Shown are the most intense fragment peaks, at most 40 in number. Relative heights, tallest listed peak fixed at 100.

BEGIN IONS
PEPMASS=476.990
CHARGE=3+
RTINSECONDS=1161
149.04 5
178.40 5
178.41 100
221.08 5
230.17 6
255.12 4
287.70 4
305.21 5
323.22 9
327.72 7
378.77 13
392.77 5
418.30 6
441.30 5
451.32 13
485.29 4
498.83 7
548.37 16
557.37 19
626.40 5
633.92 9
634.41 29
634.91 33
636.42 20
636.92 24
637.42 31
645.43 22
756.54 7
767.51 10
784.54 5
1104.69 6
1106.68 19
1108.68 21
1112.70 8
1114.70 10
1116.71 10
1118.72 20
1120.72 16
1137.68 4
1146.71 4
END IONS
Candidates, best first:
1. [+304.2071]-LRPLPPK[+304.2071] | 99%
PTMs: a TMTpro tag on the N-terminus and a TMTpro tag on K7
Calculated monoisotopic mass: 1427.9474 Da
Explained intensity: 24%
Backbone bonds with an ion: 5 of 6
From protein: Protein spire homolog 2 (SPIRE2, Q8WWL2)
Protein positions: 332-338
Precursor neutral mass: 1427.948 Da
Fragment annotation:
451.32 → y1
548.37 → y2
645.43 → y3
323.22 → y3^2
418.30 → b1
287.70 → b2^2
784.54 → b4
392.77 → b4^2
441.30 → b5^2
557.37 → b2-NH3
327.72 → b3-NH3^2
767.51 → b4-NH3
756.54 → a4
305.21 → intact tag

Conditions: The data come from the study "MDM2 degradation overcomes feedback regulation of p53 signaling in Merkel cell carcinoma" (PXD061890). Sample: Homo sapiens. Cleavage enzyme: trypsin. Setup: Orbitrap Fusion Lumos, HCD.